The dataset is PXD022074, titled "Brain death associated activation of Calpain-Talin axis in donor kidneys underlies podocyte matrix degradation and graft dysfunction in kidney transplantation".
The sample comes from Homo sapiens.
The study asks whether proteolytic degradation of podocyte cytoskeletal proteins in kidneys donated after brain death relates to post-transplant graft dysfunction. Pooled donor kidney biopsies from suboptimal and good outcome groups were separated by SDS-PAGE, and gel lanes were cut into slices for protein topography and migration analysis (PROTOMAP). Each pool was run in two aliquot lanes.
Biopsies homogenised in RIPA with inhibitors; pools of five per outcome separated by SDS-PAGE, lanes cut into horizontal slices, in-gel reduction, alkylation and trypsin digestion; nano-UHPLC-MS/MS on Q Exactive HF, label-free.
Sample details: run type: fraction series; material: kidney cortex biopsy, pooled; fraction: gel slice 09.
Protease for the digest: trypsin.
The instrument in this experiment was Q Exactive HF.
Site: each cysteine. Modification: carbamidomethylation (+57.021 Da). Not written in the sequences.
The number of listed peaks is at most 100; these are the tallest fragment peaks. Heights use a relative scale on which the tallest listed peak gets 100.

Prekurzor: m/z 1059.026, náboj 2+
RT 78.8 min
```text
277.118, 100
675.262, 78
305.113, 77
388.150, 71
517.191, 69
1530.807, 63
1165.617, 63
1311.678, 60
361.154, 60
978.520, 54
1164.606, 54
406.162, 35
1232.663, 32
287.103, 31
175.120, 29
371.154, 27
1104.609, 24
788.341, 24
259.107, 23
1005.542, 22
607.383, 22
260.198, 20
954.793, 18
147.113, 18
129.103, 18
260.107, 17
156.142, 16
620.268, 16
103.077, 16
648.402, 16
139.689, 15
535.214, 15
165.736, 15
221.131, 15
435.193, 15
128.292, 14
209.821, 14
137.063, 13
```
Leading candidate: (ac)-DFTEGTLFSVNQEFSLIK
Confidence in the match: 0.85
Calculated monoisotopic mass: 2116.0365 Da; Backbone bonds with an ion: 8 of 17; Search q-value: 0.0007; Protein match: Cullin-5 (CUL5, Q93034); Protein positions: 659-676; Neutral mass: 2116.037 Da; Stretches of unproven order: D1-F2, G5-L7, F8-V10, N11-E13, F14-L16
Annotated peaks: 129.103 -> y1-H2O+, 147.113 -> y1+, 260.198 -> y2+, 277.118 -> a2+, 287.103 -> b2-H2O+, 305.113 -> b2+, 388.150 -> b3-H2O+, 406.162 -> b3+, 517.191 -> b4-H2O+, 535.214 -> b4+, 607.383 -> y5+, 675.262 -> b6-H2O+, 788.341 -> b7-H2O+, 978.520 -> y8+, 1311.678 -> y11+